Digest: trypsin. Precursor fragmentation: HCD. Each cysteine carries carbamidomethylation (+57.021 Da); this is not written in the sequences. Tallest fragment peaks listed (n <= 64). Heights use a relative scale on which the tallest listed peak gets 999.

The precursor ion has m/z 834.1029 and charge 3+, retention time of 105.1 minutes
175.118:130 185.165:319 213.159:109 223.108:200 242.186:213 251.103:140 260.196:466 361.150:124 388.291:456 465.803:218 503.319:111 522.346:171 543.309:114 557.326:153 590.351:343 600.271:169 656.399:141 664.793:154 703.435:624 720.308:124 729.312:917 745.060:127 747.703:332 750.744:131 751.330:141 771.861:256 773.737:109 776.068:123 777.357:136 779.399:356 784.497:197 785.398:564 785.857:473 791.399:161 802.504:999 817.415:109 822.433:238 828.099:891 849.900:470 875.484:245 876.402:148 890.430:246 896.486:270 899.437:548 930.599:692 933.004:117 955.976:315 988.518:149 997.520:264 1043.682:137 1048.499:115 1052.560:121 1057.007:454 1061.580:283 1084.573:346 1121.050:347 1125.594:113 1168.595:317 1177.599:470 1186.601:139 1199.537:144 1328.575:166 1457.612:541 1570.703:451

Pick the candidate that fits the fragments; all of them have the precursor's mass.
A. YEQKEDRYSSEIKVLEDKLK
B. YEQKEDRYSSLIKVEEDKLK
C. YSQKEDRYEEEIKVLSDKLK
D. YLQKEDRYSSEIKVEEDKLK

C = YSQKEDRYEEEIKVLSDKLK.

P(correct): 0.99
Fragment ions: {"185.165": "int VL-CO", "213.159": "int VL", "223.108": "a2", "242.186": "y2-H2O", "251.103": "b2", "260.196": "y2", "361.150": "b3-H2O", "388.291": "y3", "465.803": "y8++", "503.319": "y4", "522.346": "y9++", "590.351": "y5", "600.271": "b9++", "664.793": "b10++", "703.435": "y6", "720.308": "b11-H2O++", "729.312": "b11++", "751.330": "b6", "784.497": "y7-H2O", "785.857": "b12++", "802.504": "y7", "828.099": "precursor-H2O+++", "849.900": "b13++", "875.484": "y14++", "890.430": "b14-H2O++", "899.437": "b14++", "930.599": "y8", "933.004": "y15++", "955.976": "b15++", "988.518": "y16-H2O++", "997.520": "y16++", "1043.682": "y9", "1048.499": "b17-NH3++", "1052.560": "y17-H2O++", "1057.007": "b17++", "1061.580": "y17++", "1121.050": "b18++", "1125.594": "y18++", "1168.595": "b19-H2O++", "1177.599": "b19++", "1199.537": "b9", "1328.575": "b10", "1457.612": "b11", "1570.703": "b12"}